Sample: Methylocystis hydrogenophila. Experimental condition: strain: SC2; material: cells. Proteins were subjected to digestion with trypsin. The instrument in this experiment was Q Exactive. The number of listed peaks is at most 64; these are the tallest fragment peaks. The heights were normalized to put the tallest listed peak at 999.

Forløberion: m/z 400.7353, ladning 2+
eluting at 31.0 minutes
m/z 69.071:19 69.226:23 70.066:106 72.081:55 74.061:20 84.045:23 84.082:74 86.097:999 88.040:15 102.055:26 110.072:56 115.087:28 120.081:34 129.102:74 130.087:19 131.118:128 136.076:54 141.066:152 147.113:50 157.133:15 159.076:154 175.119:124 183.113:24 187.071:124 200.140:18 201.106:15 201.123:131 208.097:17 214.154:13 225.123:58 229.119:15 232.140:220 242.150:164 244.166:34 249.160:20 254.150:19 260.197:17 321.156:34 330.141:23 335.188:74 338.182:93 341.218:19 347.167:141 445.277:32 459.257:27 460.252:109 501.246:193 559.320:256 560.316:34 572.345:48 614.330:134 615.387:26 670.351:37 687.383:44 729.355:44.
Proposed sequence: IQVIDGR
Confidence: 99%
Other contenders: none found
Mods: none | Elemental formula: C34H61N11O11 | From protein: Signal peptidase I (lepB, A0A3G8MBE4) | Protein positions: 112-118 | Residues the ladder does not order: none
Annotated peaks: 175.119 = y1, 232.140 = y2, 347.167 = y3, 460.252 = y4, 559.320 = y5, 687.383 = y6, 242.150 = b2, 341.218 = b3, 330.141 = y3-NH3, 670.351 = y6-NH3, 335.188 = y6-H2O(2+), 225.123 = b2-NH3, 214.154 = a2, 201.123 = ID-CO internal, 229.119 = ID internal, 72.081 = V immonium, 84.045 = Q-NH3 immonium, 86.097 = L/I immonium, 88.040 = D immonium